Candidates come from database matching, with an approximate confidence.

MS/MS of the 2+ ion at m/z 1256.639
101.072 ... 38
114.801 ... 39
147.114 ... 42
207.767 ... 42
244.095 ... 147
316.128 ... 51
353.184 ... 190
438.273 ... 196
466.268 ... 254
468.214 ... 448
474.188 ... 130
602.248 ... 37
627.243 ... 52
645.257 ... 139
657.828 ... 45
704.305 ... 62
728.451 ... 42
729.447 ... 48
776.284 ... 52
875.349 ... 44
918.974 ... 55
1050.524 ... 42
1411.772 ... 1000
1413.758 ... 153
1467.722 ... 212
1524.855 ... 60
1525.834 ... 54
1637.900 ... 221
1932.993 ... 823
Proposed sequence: (+43.01)-QSGVDDMVLLPQITEDAIAANLR
Probability correct: 0.40
Assigned peaks:
101.072 ... 38 [immonium Q]
114.801 ... 39 [?]
147.114 ... 42 [?]
207.767 ... 42 [?]
244.095 ... 147 [?]
316.128 ... 51 [b3]
353.184 ... 190 [?]
438.273 ... 196 [?]
466.268 ... 254 [?]
468.214 ... 448 [?]
474.188 ... 130 [?]
602.248 ... 37 [?]
627.243 ... 52 [b6-H2O]
645.257 ... 139 [b6]
657.828 ... 45 [?]
704.305 ... 62 [?]
728.451 ... 42 [y7]
729.447 ... 48 [?]
776.284 ... 52 [b7]
875.349 ... 44 [b8]
918.974 ... 55 [?]
1050.524 ... 42 [?]
1411.772 ... 1000 [y13]
1413.758 ... 153 [?]
1467.722 ... 212 [?]
1524.855 ... 60 [y14]
1525.834 ... 54 [?]
1637.900 ... 221 [?]
1932.993 ... 823 [?]

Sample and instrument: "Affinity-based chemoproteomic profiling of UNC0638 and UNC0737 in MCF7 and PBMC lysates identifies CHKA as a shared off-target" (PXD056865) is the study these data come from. Material from Homo sapiens was analysed. The proteins underwent trypsin digestion. Source instrument: Q Exactive. These are deconvoluted peaks, so an ion of higher charge, the precursor included, can appear at its 1+ m/z.